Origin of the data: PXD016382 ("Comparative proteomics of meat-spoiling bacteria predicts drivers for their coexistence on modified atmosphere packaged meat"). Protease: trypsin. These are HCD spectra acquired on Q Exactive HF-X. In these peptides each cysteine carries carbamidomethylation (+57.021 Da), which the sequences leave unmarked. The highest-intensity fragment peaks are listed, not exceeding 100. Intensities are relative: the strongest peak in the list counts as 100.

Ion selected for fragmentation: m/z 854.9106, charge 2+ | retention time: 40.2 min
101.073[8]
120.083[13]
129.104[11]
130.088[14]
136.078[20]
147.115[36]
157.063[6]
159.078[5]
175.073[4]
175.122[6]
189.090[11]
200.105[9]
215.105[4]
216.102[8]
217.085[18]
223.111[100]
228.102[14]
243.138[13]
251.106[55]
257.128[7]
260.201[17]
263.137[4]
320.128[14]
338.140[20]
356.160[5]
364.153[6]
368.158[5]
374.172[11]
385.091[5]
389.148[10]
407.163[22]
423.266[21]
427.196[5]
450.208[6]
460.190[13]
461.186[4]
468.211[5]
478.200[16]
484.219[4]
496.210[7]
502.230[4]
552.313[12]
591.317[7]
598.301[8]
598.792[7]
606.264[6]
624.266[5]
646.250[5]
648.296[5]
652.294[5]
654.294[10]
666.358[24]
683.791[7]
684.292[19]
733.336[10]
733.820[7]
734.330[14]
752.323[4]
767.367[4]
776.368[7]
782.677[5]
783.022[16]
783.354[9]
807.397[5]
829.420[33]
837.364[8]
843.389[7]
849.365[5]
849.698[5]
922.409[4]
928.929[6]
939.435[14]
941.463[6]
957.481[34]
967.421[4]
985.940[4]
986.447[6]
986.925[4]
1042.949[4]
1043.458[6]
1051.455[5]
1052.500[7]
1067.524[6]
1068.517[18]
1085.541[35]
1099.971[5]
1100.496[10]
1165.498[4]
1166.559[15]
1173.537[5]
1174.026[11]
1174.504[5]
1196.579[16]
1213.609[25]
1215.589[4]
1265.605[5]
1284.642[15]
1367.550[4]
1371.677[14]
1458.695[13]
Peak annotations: 223.11 a2+, 251.11 b2+, 147.12 y1+, 1085.54 y8+, 957.48 y7+, 829.42 y6+, 1213.61 y9+, 666.36 y5+, 407.16 b4-H2O+, 423.27 y3+, 338.14 b3+, 136.08 Y immonium, 1068.52 y8-NH3+, 260.20 y2+, 478.20 b5-H2O+, 1196.58 y9-NH3+, 1284.64 y10+, 130.09 y1-NH3+, 1371.68 y11+, 320.13 b3-H2O+, 1458.70 y12+, 552.31 y4+, 374.17 int. SSAQ, 129.10 y1-H2O+, 200.11 int. AQ, 101.07 Q immonium, 598.30 y9-H2O++, 496.21 b5+, 257.13 int. QQ, 598.79 y9-NH3++, 1043.46 b9+, 157.06 int. SS-H2O, 606.26 b6-H2O+, 1067.52 y8-H2O+, 624.27 b6+, 159.08 int. SA, 175.07 int. SS
Candidate: SYSSAQQQYNEYIK, probability 99%
Formula: C75H109N19O27; Calculated mass: 1707.7740 Da; Intensity explained: 60%; Bonds covered: 12 of 13; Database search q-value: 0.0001; Organism: Brochothrix thermosphacta; Measured neutral mass: 1707.807 Da